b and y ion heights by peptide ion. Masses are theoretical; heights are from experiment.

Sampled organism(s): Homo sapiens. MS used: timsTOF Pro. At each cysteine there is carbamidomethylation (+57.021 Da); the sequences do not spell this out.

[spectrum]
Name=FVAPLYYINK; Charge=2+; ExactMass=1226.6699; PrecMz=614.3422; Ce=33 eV
537.303 <100.0%> (y4)
700.366 <87.6%> (y5)
813.451 <52.0%> (y6)
910.503 <90.7%> (y7)
981.540 <84.5%> (y8)
1080.609 <28.7%> (y9)

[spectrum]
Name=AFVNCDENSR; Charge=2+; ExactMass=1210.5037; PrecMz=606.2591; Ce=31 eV
219.113 <15.7%> (b2)
262.151 <6.4%> (y2)
318.181 <7.2%> (b3)
376.194 <5.1%> (y3)
432.224 <5.4%> (b4)
505.237 <13.3%> (y4)
592.255 <4.7%> (b5)
620.263 <23.2%> (y5)
707.282 <4.3%> (b6)
780.294 <55.3%> (y6)
894.337 <100.0%> (y7)
950.367 <5.8%> (b8)
993.405 <45.7%> (y8)
1037.399 <2.9%> (b9)
1140.474 <5.9%> (y9)

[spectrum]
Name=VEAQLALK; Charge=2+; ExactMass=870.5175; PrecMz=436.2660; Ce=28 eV
229.118 <45.6%> (b2)
300.155 <60.4%> (b3)
428.214 <62.7%> (b4)
572.377 <48.5%> (y5)
643.414 <100.0%> (y6)
772.456 <17.7%> (y7)

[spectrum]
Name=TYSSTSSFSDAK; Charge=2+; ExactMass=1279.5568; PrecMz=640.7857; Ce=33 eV
265.118 <56.1%> (b2)
741.341 <100.0%> (y7)
842.389 <62.9%> (y8)
929.421 <92.2%> (y9)
948.395 <19.0%> (b9)
1016.453 <65.5%> (y10)

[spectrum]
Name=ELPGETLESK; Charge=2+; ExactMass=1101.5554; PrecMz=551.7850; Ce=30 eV
234.145 <88.2%> (y2)
577.319 <96.1%> (y5)
627.298 <100.0%> (b6)
706.362 <92.1%> (y6)
763.383 <31.4%> (y7)
860.436 <58.8%> (y8)

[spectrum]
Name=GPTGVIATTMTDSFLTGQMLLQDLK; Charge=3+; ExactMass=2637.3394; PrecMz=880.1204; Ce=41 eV
503.282 <98.1%> (y4)
525.303 <100.0%> (b6)
596.340 <49.0%> (b7)
616.366 <65.4%> (y5)
729.451 <64.4%> (y6)
855.443 <63.5%> (y15++)
860.491 <67.3%> (y7)
929.476 <42.3%> (b10)
1030.524 <51.0%> (b11)
1045.571 <53.8%> (y9)
1145.551 <100.0%> (b12)
1146.619 <57.7%> (y10)
1232.583 <39.4%> (b13)
1259.703 <69.2%> (y11)

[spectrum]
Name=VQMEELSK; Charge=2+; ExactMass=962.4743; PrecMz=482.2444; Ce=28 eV
234.145 <20.4%> (y2)
347.229 <29.1%> (y3)
359.175 <25.7%> (b3)
476.271 <14.2%> (y4)
605.314 <38.9%> (y5)
736.355 <100.0%> (y6)
864.413 <31.0%> (y7)

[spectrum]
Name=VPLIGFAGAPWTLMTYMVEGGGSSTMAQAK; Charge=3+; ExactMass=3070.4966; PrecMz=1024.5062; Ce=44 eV
423.297 <79.1%> (b4)
627.386 <51.4%> (b6)
698.424 <69.5%> (b7)
736.366 <41.9%> (y7)
755.445 <61.9%> (b8)
823.398 <45.7%> (y8)
826.482 <62.8%> (b9)
880.419 <69.5%> (y9)
923.535 <44.8%> (b10)
937.441 <86.7%> (y10)
994.462 <75.2%> (y11)
1109.614 <52.4%> (b11)
1123.505 <100.0%> (y12)
1123.518 <84.8%> (y21++)
1210.662 <39.0%> (b12)
1222.573 <54.3%> (y13)
1323.746 <80.0%> (b13)
1353.614 <76.2%> (y14)
1454.786 <45.7%> (b14)
1555.834 <20.0%> (b15)